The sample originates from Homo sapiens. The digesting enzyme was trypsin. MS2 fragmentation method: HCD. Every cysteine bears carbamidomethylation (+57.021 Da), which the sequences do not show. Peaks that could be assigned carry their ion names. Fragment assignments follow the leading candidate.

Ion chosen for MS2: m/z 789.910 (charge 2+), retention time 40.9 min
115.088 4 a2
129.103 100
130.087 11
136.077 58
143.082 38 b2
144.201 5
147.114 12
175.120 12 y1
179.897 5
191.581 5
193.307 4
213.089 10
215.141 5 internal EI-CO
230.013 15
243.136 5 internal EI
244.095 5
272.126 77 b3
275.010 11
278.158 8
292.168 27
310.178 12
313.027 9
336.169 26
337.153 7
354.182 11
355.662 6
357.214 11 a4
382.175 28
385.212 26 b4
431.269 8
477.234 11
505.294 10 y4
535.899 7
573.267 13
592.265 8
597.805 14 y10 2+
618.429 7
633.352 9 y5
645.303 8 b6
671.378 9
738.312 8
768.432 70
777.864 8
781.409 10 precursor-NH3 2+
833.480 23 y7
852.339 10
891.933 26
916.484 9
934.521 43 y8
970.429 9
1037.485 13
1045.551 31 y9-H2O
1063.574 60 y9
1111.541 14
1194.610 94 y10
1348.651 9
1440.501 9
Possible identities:
#1 AAEIMETSIQAMKR, very high
Modified residues: none; Formula: C65H115N19O22S2; Theoretical neutral mass: 1577.7905 Da; Species: Homo sapiens; Precursor neutral mass: 1577.805 Da; Residues the ladder does not order: S8-I9, A11-K13